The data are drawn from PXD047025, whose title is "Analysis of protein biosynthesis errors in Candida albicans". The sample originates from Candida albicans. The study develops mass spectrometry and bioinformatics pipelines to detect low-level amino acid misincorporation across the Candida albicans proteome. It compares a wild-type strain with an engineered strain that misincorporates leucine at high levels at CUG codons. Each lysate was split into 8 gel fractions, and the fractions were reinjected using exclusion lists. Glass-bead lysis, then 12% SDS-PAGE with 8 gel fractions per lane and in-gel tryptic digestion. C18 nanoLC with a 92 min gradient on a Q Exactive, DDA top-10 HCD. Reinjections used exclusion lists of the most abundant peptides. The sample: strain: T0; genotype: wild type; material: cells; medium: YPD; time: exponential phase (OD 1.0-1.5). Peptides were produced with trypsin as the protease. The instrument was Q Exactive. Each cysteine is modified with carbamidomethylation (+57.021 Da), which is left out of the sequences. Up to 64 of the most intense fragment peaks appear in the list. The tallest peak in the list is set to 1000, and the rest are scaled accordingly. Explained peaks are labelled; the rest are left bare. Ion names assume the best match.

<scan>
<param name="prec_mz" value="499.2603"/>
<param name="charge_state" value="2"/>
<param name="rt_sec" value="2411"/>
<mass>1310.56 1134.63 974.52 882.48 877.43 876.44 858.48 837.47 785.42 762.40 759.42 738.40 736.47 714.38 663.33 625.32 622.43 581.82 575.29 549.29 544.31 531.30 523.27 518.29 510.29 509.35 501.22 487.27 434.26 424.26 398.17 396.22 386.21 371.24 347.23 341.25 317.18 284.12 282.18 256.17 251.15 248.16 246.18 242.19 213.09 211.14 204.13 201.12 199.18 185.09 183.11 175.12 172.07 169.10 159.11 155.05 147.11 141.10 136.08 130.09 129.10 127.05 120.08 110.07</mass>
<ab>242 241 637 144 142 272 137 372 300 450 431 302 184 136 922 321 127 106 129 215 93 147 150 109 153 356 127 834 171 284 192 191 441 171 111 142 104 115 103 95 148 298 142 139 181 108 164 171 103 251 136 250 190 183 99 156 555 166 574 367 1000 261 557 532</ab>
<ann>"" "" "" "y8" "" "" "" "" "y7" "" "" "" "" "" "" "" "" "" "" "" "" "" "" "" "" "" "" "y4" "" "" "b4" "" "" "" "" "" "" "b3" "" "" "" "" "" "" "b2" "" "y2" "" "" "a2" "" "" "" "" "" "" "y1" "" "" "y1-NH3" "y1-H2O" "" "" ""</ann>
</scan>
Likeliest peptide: DPANIPWGK (confidence 99%)
PTMs: none | Mass error: +3.2 ppm | Intensity explained: 25% | Backbone bonds with an ion: 7 of 8 | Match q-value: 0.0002 | Taxon: Candida albicans | Neutral mass: 996.506 Da